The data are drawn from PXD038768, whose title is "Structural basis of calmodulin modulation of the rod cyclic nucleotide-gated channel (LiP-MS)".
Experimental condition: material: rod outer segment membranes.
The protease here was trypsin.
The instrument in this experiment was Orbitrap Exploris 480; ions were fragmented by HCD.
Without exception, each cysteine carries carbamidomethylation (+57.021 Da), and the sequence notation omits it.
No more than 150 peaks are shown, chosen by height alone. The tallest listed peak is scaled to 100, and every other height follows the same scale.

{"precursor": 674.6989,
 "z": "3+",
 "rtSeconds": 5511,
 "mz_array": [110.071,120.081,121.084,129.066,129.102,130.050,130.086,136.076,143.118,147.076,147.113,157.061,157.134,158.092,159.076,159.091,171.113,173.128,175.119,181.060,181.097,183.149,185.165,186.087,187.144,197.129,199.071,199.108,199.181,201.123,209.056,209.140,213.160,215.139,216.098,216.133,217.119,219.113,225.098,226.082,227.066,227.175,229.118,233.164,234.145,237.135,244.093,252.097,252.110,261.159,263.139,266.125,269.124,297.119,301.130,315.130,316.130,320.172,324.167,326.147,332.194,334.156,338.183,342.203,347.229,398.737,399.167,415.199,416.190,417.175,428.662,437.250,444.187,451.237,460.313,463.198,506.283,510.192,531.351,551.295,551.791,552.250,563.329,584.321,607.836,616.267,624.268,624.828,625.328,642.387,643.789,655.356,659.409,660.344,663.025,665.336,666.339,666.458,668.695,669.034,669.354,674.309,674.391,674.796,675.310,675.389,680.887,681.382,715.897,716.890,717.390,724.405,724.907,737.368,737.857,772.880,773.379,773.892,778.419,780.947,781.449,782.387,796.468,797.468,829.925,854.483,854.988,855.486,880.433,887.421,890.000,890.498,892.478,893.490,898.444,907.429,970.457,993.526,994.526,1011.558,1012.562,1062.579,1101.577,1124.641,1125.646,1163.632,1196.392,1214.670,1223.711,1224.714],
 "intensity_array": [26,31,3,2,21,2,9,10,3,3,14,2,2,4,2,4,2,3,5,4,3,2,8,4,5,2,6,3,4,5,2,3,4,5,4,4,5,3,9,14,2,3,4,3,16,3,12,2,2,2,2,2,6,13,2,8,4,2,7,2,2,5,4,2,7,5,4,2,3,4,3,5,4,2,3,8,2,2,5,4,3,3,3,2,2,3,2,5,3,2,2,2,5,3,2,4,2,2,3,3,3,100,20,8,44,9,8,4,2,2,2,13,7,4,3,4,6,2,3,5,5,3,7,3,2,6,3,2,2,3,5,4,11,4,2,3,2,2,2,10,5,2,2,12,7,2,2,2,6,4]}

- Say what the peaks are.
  [(147.113, "y1 +K"), (234.145, "y2 +S"), (347.229, "y3 +L"), (460.313, "y4 +L"), (531.351, "y5 +A"), (659.409, "y6 +Q"), (796.468, "y7 +H"), (398.737, "y7++"), (1011.558, "y9 +SQ"), (506.283, "y9++"), (1124.641, "y10 +I"), (1223.711, "y11 +V"), (680.887, "y12++ +H"), (724.405, "y13++ +S"), (780.947, "y14++ +L"), (854.483, "y15++ +F"), (890.000, "y16++ +A"), (244.093, "b2 +EN"), (315.130, "b3 +A"), (898.444, "b8"), (129.102, "y1-H2O"), (130.086, "y1-NH3"), (216.133, "y2-H2O"), (217.119, "y2-NH3"), (642.387, "y6-NH3"), (994.526, "y9-NH3"), (715.897, "y13-NH3++"), (226.082, "b2-H2O"), (227.066, "b2-NH3"), (297.119, "b3-H2O"), (444.187, "b4-H2O"), (880.433, "b8-H2O"), (737.368, "b13-H2O++"), (737.857, "b13-NH3++"), (772.880, "b14-H2O++"), (773.379, "b14-NH3++"), (829.925, "b15-NH3++"), (216.098, "a2"), (668.695, "precursor-H2O+++"), (158.092, "internal NA-CO"), (173.128, "internal LS-CO"), (185.165, "internal VI-CO"), (186.087, "internal NA"), (199.181, "internal LL-CO"), (201.123, "internal LS"), (209.140, "internal HV-CO"), (213.160, "internal VI"), (219.113, "internal AF"), (225.098, "internal SH"), (227.175, "internal LL"), (233.164, "internal FL-CO"), (237.135, "internal HV"), (261.159, "internal FL"), (266.125, "internal QH"), (320.172, "internal LSH-H2O"), (324.167, "internal SHV"), (338.183, "internal LSH"), (437.250, "internal LSHV"), (110.071, "imm. H"), (120.081, "imm. F"), (121.084, "imm. F 13C"), (316.130, "b3 13C"), (669.034, "precursor-H2O+++ 13C"), (724.907, "y13++ 13C"), (781.449, "y14++ 13C"), (797.468, "y7 13C"), (854.988, "y15++ 13C"), (855.486, "y15++ 13C2"), (890.498, "y16++ 13C"), (1012.562, "y9 13C"), (1125.646, "y10 13C"), (1224.714, "y11 13C")]

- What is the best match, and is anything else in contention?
  ENAFLSHVISQHQALLSK (99%)